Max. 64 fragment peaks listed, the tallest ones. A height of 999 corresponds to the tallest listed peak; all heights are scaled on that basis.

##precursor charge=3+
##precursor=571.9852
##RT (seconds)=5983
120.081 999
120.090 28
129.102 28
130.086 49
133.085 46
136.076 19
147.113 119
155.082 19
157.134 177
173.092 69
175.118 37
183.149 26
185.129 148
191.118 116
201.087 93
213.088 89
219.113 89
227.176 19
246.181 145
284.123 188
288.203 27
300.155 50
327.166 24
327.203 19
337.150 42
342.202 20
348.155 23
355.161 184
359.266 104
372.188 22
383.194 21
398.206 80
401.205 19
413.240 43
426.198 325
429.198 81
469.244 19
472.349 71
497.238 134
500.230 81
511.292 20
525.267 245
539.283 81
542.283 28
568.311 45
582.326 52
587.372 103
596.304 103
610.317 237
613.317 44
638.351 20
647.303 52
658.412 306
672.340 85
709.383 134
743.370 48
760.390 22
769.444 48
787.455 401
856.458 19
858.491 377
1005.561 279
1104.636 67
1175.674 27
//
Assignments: 120.081 -> imm. F; 787.455 -> y7; 858.491 -> y8; 426.198 -> internal PDAAA; 658.412 -> y6; 1005.561 -> y9; 525.267 -> internal PDAAAV; 610.317 -> b7; 284.123 -> internal APD; 355.161 -> internal APDA; 157.134 -> a2; 185.129 -> b2; 246.181 -> y2; 709.383 -> b8; 147.113 -> y1; 191.118 -> internal FA-CO; 359.266 -> y3; 587.372 -> y5; 201.087 -> internal AE; 219.113 -> internal FA; 213.088 -> internal PD; 539.283 -> b6; 429.198 -> internal EADL; 472.349 -> y4; 173.092 -> internal AE-CO; 1104.636 -> y10; 582.326 -> a7; 300.155 -> internal ADL; 130.086 -> y1-NH3; 769.444 -> y7-H2O; 413.240 -> internal ADLI; 129.102 -> y1-H2O; 1175.674 -> y11; 348.155 -> internal FAE; 342.202 -> internal DLI; 856.458 -> b9; 227.176 -> internal LI
Putative peptide: IAPDAAAVFAEADLIVK - 99%
Modified residues: none
Molecular formula: C79H128N18O24
Calculated monoisotopic mass: 1712.9349 Da
Mass error: -0.7 ppm
Matched intensity: 83%
Cleavages seen: 12 of 16
Neutral mass: 1712.934 Da
Residues the ladder does not order: I1-A2, P3-A6

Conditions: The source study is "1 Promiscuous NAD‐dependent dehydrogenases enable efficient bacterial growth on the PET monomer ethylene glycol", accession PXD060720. Organism of origin: Paracoccus denitrificans SD1. The sample: material: cells. Proteins were digested with trypsin. Acquisition details: instrument Orbitrap Exploris 480, fragmentation HCD.